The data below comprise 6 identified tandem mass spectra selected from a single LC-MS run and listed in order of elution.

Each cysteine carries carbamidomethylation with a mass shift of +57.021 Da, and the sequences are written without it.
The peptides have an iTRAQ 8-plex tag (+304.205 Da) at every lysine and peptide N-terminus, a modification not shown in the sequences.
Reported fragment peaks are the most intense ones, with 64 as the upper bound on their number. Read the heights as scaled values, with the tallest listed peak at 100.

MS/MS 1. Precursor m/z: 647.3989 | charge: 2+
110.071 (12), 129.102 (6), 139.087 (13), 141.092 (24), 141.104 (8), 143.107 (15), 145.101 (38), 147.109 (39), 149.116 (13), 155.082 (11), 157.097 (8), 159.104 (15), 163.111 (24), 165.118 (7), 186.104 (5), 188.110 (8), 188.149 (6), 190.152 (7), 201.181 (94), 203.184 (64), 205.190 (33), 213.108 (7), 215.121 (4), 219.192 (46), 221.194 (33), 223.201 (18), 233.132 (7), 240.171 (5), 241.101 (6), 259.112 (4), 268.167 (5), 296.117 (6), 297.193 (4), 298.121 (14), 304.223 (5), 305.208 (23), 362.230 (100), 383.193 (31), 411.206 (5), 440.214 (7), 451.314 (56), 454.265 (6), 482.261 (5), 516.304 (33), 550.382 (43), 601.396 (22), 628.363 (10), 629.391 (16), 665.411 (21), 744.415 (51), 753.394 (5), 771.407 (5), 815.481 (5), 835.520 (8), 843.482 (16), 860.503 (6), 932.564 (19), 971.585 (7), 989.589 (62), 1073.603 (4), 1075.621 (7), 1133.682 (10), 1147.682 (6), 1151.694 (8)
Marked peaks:
- whole tag, 305.208
- b(1), 362.230
- y(1), 451.314
- PGIDV internal, 482.261
- b(3), 516.304
- y(2), 550.382
- a(4), 601.396
- b(4), 629.391
- y(3), 665.411
- b(5), 744.415
- a(6), 815.481
- y(5), 835.520
- b(6), 843.482
- y(6), 932.564
Top hit: GPGIDVK
How sure: very strong, 99%

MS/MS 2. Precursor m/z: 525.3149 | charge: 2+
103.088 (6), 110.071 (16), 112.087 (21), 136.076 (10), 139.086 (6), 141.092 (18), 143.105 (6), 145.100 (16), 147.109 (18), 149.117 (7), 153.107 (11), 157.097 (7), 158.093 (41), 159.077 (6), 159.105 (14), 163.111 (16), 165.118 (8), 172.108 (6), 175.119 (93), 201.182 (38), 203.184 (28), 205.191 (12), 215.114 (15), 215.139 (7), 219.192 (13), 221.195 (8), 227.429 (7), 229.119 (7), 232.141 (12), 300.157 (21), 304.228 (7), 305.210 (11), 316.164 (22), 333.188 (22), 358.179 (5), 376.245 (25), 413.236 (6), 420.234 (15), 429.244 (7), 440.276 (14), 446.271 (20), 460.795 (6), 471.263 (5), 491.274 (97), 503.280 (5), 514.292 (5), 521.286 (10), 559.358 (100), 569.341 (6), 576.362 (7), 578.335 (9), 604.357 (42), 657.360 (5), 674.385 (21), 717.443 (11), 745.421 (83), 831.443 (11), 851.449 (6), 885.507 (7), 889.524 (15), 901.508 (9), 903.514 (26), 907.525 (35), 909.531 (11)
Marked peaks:
- Imm-R-17, 112.087
- y(1)-17, 158.093
- TG internal, 159.077
- y(1), 175.119
- y(2)-17, 215.114
- IT internal, 215.139
- DI internal, 229.119
- y(2), 232.141
- whole tag, 305.210
- y(3)-17, 316.164
- y(3), 333.188
- b(1), 376.245
- y(4)-17, 429.244
- y(4), 446.271
- b(2), 491.274
- y(5), 559.358
- a(3), 576.362
- b(3), 604.357
- y(6)-17, 657.360
- y(6), 674.385
- b(4), 717.443
Top hit: ADIITGR
How sure: very strong, 99%

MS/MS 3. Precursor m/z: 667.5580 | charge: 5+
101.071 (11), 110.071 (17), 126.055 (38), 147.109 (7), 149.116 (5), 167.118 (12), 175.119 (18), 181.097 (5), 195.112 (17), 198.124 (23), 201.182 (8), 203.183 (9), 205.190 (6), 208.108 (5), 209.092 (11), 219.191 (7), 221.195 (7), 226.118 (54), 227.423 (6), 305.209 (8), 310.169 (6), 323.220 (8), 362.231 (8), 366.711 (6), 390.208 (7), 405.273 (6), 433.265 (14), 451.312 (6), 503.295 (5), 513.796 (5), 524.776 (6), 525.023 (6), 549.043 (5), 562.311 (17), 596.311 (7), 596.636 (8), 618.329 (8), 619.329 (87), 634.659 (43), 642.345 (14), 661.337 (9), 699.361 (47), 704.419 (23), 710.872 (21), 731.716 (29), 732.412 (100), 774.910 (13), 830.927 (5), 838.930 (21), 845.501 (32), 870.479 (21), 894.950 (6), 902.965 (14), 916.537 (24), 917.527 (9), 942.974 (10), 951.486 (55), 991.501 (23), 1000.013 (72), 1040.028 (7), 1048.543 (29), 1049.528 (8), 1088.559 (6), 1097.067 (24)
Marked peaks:
- Imm-Q, 101.071
- Imm-H, 110.071
- PP-28 internal, 167.118
- y(1), 175.119
- PP internal, 195.112
- PQ-28 internal, 198.124
- PQ internal, 226.118
- whole tag, 305.209
- b(1), 362.231
- y(4), 390.208
- a(2), 405.273
- b(2), 433.265
- y(5), 503.295
- y(11)^2+, 513.796
- b(3), 562.311
- b(4), 619.329
- y(18)^3+, 634.659
- y(13)^2+, 642.345
- y(20)^3+, 699.361
- a(5), 704.419
- y(14)^2+, 710.872
- y(21)^3+, 731.716
- b(5), 732.412
- y(15)^2+, 774.910
- y(16)^2+, 838.930
- b(6), 845.501
- y(10), 870.479
- y(17)^2+, 902.965
- b(7), 916.537
- y(18)-17^2+, 942.974
- y(18)^2+, 951.486
- y(29)^3+, 991.501
- y(19)^2+, 1000.013
- y(20)-17^2+, 1040.028
- y(20)^2+, 1048.543
- y(21)-17^2+, 1088.559
- y(21)^2+, 1097.067
Top hit: GAEGILAPQPPPPQQQHQERPGAAAIGSAR
How sure: very strong, 99%

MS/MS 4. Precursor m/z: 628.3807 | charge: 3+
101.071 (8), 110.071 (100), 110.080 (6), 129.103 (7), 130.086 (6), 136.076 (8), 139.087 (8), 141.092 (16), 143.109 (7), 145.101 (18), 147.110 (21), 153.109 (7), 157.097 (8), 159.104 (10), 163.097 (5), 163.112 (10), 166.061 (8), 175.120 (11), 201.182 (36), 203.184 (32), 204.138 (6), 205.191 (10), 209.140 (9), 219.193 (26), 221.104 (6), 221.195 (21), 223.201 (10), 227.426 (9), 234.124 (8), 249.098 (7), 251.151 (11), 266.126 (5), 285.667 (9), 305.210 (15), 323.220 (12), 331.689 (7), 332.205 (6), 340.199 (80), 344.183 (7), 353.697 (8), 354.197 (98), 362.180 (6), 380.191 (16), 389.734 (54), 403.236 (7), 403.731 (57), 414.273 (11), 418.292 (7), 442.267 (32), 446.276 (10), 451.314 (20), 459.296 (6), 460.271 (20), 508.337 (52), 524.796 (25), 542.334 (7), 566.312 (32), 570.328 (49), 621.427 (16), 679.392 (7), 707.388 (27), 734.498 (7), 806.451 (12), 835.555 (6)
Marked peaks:
- Imm-Q, 101.071
- Imm-H, 110.071
- QH internal, 266.126
- b(2)^2+, 285.667
- whole tag, 305.210
- b(3)^2+, 354.197
- b(4)^2+, 403.731
- a(1), 414.273
- b(1), 442.267
- y(1), 451.314
- b(5)^2+, 460.271
- y(2), 508.337
- b(6)^2+, 524.796
- a(2), 542.334
- b(7)-18^2+, 566.312
- b(2), 570.328
- y(3), 621.427
- a(3), 679.392
- b(3), 707.388
- y(4), 734.498
- b(4), 806.451
- y(5), 835.555
Top hit: HQHVIETLIGK
How sure: very strong, 99%

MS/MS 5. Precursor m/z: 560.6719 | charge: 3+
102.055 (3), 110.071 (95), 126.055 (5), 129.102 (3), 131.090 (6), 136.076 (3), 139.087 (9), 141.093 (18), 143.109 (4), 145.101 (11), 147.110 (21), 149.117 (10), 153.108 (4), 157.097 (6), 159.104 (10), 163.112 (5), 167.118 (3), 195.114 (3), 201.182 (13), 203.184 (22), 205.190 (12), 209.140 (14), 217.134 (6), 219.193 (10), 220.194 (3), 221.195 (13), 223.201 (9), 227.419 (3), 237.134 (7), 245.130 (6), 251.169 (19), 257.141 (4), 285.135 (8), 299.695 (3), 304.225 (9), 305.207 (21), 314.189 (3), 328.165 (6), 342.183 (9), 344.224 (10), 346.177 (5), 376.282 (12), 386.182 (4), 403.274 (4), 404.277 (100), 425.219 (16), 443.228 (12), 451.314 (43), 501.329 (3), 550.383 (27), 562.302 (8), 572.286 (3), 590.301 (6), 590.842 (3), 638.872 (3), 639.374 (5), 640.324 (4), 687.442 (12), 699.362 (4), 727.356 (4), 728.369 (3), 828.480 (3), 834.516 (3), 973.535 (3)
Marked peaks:
- Imm-H, 110.071
- HV-28 internal, 209.140
- HV internal, 237.134
- FH internal, 285.135
- y(3)^2+, 344.224
- a(1), 376.282
- TFH internal, 386.182
- b(1), 404.277
- PPFT internal, 443.228
- y(1), 451.314
- b(2), 501.329
- y(2), 550.383
- y(8)^2+, 638.872
- y(3), 687.442
- PPFTFH internal, 727.356
- b(5)-18, 828.480
- y(4), 834.516
Top hit: VPPFTFHVK
How sure: very strong, 99%

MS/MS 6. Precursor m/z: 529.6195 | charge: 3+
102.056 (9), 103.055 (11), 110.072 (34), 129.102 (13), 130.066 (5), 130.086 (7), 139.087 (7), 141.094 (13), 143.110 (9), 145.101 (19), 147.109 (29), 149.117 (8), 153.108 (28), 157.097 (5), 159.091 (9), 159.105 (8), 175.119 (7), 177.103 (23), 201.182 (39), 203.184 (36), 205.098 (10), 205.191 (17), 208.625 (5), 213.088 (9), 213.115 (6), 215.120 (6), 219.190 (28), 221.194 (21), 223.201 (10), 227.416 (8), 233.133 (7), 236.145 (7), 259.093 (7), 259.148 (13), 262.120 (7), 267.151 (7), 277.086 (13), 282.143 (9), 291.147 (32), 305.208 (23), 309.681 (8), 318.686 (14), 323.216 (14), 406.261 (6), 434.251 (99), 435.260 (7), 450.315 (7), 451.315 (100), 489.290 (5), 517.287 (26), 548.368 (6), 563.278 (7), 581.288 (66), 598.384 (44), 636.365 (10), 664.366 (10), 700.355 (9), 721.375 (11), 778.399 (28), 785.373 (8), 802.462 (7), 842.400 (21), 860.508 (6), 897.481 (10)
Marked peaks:
- Imm-E, 102.056
- whole tag, 305.208
- a(1), 406.261
- b(1), 434.251
- y(1), 451.315
- b(2)-64, 517.287
- b(2)-18, 563.278
- b(2), 581.288
- y(2), 598.384
- a(3), 700.355
- b(4)-64, 721.375
- b(5)-64, 778.399
- b(4), 785.373
- y(4), 802.462
- b(5), 842.400
Top hit: EM(+15.99)FGGFFK
How sure: very strong, 99%

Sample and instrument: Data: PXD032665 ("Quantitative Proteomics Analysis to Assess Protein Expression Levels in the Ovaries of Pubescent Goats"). The analysed material came from Capra hircus. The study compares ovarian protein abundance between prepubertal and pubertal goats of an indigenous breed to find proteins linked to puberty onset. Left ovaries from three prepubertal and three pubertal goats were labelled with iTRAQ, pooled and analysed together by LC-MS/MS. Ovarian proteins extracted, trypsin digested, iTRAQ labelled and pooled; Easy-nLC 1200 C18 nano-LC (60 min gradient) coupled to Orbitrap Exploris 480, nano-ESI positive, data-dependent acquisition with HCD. Sample details: strain: Anhui white goat; material: ovary; itraq mix: prepubertal and pubertal ovaries. Proteins were proteolysed with trypsin.